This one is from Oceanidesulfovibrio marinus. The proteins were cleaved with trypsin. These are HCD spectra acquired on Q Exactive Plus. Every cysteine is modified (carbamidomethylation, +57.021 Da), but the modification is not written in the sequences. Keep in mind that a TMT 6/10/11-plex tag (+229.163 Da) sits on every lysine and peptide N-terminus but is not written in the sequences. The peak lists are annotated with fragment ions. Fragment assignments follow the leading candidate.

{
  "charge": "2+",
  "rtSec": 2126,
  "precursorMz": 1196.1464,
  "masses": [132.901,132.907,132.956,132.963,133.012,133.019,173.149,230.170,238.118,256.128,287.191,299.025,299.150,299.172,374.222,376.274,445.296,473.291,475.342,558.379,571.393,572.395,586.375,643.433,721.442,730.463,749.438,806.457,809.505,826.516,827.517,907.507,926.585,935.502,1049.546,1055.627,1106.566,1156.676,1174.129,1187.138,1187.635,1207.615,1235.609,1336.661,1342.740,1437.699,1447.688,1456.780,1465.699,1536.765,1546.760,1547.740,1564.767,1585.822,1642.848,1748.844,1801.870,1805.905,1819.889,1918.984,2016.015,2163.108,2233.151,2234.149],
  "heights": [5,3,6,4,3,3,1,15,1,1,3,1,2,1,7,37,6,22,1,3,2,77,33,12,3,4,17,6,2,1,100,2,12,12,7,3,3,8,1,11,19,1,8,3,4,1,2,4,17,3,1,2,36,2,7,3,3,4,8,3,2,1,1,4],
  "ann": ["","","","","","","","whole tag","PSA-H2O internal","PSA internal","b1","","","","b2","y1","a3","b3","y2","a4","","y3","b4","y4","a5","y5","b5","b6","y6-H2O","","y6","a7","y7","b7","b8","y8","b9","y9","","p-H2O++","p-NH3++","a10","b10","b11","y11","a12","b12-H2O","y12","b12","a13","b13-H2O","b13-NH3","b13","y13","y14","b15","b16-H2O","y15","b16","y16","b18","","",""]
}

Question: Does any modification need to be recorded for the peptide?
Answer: No modifications to list.

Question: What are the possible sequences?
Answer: GSVIYGENGETEVPSAPVK, 99%

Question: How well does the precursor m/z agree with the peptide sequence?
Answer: With a calculated m/z of 1196.1440, the error comes to +2.0 ppm.

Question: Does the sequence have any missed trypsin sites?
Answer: It has none.